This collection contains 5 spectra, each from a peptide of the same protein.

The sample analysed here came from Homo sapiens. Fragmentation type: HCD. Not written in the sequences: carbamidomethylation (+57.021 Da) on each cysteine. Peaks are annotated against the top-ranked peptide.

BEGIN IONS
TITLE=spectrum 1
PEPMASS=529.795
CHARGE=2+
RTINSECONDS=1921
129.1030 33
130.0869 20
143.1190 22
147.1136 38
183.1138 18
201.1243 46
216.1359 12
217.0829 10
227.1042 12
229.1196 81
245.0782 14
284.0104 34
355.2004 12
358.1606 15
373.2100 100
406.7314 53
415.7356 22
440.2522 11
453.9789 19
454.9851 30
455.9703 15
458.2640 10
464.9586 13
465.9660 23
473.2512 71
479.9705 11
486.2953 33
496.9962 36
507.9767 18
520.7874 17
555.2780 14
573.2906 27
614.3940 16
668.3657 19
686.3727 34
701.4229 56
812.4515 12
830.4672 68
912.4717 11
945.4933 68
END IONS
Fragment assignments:
- 147.1136: y1
- 373.2100: y3
- 486.2953: y4
- 614.3940: y5
- 701.4229: y6
- 830.4672: y7
- 415.7356: y7²⁺
- 945.4933: y8
- 473.2512: y8²⁺
- 229.1196: b2
- 358.1606: b3
- 573.2906: b5
- 686.3727: b6
- 912.4717: b8
- 129.1030: y1-H2O
- 130.0869: y1-NH3
- 355.2004: y3-H2O
- 812.4515: y7-H2O
- 406.7314: y7-H2O²⁺
- 555.2780: b5-H2O
- 668.3657: b6-H2O
- 201.1243: a2
- 520.7874: prec-H2O²⁺
- 216.1359: int(SK)
- 217.0829: int(ES)
- 227.1042: int(PE)
- 245.0782: int(DE)
- 458.2640: int(ESKL)
Candidates, best first:
* LDESKLPEK: 0.99

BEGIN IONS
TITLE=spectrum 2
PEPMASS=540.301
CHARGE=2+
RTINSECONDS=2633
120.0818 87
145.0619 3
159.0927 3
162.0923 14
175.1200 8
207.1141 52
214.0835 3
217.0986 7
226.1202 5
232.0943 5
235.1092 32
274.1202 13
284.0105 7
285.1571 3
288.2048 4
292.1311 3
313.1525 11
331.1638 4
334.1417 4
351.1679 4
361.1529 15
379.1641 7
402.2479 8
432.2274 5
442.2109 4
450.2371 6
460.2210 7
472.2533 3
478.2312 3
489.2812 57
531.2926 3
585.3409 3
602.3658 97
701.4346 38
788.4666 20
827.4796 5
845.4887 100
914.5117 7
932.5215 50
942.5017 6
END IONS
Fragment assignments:
- 175.1200: y1
- 288.2048: y2
- 402.2479: y3
- 489.2812: y4
- 602.3658: y5
- 701.4346: y6
- 788.4666: y7
- 845.4887: y8
- 932.5215: y9
- 235.1092: b2
- 292.1311: b3
- 379.1641: b4
- 478.2312: b5
- 472.2533: y4-NH3
- 585.3409: y5-NH3
- 827.4796: y8-H2O
- 914.5117: y9-H2O
- 217.0986: b2-H2O
- 274.1202: b3-H2O
- 361.1529: b4-H2O
- 460.2210: b5-H2O
- 207.1141: a2
- 351.1679: a4
- 450.2371: a5
- 531.2926: prec-H2O²⁺
- 145.0619: int(SG)
- 214.0835: int(SGS-H2O)
- 232.0943: int(SGS)
- 331.1638: int(SGSV)
- 120.0818: imm. F
Candidates, best first:
* FSGSVISNIR: 0.99

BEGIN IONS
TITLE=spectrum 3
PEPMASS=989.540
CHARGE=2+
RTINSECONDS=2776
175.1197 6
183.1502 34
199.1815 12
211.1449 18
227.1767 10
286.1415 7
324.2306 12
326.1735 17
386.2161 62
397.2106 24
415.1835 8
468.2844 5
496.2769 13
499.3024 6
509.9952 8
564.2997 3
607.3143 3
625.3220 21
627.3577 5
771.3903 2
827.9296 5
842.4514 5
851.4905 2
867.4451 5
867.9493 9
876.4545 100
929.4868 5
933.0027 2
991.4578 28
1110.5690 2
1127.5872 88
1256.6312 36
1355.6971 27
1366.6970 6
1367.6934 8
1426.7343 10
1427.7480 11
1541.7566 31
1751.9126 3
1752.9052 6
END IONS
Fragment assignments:
- 175.1197: y1
- 386.2161: y3
- 499.3024: y4
- 627.3577: y5
- 842.4514: y7
- 929.4868: y8
- 1127.5872: y10
- 564.2997: y10²⁺
- 1256.6312: y11
- 1355.6971: y12
- 1426.7343: y13
- 1541.7566: y14
- 771.3903: y14²⁺
- 827.9296: y15²⁺
- 1751.9126: y16
- 876.4545: y16²⁺
- 933.0027: y17²⁺
- 227.1767: b2
- 324.2306: b3
- 851.4905: b8
- 1110.5690: y10-NH3
- 867.4451: y16-H2O²⁺
- 867.9493: y16-NH3²⁺
- 199.1815: a2
- 183.1502: int(LP-CO)
- 211.1449: int(LP)
- 286.1415: int(N(deam)AV)
- 326.1735: int(PIN(deam))
- 397.2106: int(PIN(deam)A)
- 415.1835: int(N(deam)AVE)
- 496.2769: int(PIN(deam)AV)
- 625.3220: int(PIN(deam)AVE)
- 1427.7480: y13 M+1
Candidates, best first:
* LLPIN(deam)AVEPTSSQQIPNR: 0.99

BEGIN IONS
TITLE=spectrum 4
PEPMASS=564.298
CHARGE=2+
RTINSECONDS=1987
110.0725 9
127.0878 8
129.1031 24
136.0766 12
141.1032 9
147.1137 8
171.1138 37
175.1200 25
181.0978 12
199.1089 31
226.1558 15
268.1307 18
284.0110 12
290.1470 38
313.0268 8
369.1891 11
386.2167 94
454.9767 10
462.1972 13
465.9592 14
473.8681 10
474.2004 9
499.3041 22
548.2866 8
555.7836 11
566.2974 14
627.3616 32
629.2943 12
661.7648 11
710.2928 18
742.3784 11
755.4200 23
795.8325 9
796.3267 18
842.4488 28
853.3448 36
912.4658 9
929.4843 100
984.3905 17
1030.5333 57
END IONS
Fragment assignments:
- 175.1200: y1
- 386.2167: y3
- 499.3041: y4
- 627.3616: y5
- 755.4200: y6
- 842.4488: y7
- 929.4843: y8
- 1030.5333: y9
- 199.1089: b2
- 629.2943: b6
- 742.3784: b7
- 369.1891: y3-NH3
- 912.4658: y8-NH3
- 181.0978: b2-H2O
- 268.1307: b3-H2O
- 171.1138: a2
- 555.7836: prec-NH3²⁺
Candidates, best first:
* PTSSQQIPNR: 0.99

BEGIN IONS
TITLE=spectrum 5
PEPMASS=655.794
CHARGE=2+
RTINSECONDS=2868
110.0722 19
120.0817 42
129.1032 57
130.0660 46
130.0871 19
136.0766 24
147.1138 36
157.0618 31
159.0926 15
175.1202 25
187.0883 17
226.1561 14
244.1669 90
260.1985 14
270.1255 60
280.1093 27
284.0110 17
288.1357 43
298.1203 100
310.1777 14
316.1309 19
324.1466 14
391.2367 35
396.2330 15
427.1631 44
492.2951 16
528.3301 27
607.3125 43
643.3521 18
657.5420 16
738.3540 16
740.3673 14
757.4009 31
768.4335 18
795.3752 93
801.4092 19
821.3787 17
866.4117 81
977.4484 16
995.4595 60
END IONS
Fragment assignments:
- 147.1138: y1
- 244.1669: y2
- 391.2367: y3
- 607.3125: y5
- 738.3540: y6
- 795.3752: y7
- 866.4117: y8
- 995.4595: y9
- 316.1309: b2
- 129.1032: y1-H2O
- 130.0871: y1-NH3
- 226.1561: y2-H2O
- 977.4484: y9-H2O
- 298.1203: b2-H2O
- 427.1631: b3-H2O
- 288.1357: a2
- 120.0817: imm. F
- 159.0926: imm. W
Candidates, best first:
* EWEAGMTDFPK: 0.99

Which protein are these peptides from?
Probable methyltransferase-like protein 25 (METTL25, Q8N6Q8).

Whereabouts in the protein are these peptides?
EWEAGMTDFPK (83-93), FSGSVISNIR (281-290), LLPINAVEPTSSQQIPNR (317-334), PTSSQQIPNR (325-334), LDESKLPEK (520-528).

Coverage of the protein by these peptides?
They account for 48 of the protein's 603 residues (8%).